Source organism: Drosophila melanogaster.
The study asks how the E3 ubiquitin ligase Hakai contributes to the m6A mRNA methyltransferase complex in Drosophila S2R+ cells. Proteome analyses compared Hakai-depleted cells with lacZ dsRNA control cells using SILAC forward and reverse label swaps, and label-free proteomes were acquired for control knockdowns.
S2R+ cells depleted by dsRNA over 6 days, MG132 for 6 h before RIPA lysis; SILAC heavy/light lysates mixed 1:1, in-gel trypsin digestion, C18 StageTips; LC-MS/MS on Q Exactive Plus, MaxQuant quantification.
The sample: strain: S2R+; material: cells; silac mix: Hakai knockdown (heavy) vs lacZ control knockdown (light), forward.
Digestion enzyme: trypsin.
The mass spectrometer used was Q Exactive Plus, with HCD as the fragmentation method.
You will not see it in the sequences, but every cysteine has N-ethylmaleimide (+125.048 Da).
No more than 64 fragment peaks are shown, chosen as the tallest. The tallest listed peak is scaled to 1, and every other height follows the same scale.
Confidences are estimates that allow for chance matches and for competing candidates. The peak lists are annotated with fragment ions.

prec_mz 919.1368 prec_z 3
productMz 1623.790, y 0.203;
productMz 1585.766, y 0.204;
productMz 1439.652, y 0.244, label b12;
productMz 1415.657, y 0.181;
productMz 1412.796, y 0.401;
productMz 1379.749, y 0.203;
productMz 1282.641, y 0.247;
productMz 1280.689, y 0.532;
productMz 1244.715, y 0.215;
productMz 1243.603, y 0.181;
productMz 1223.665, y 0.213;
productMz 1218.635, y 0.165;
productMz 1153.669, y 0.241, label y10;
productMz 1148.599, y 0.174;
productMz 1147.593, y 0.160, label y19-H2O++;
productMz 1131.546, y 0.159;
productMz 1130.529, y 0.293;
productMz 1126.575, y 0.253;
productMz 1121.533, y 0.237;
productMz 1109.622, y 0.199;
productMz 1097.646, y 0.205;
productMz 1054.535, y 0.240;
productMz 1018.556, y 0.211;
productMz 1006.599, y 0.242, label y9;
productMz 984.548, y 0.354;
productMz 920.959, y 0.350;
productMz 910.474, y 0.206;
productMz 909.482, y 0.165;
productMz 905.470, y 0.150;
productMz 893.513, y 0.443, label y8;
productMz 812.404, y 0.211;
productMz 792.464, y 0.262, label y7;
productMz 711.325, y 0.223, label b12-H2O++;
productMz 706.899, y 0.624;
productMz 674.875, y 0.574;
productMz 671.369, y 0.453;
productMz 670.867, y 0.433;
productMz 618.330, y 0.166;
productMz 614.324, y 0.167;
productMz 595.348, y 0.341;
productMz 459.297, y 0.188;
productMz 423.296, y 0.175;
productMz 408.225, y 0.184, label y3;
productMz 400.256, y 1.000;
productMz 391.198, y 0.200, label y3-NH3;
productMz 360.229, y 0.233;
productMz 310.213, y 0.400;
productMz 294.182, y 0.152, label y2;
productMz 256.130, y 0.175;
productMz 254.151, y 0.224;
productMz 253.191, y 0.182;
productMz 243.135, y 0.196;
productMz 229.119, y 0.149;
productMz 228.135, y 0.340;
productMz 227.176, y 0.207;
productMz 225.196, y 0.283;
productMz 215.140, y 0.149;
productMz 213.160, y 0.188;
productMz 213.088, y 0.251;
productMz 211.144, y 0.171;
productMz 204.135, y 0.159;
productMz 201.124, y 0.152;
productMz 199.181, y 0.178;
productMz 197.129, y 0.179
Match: NSEICRPQDLSAYFLTSALLNFK
Estimated probability: 0.90
Mods: only the fixed ones; Molecular formula: C124H191N31O38S; Calculated mass: 2754.3687 Da; Intensity explained: 14%; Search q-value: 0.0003; Measured neutral mass: 2754.389 Da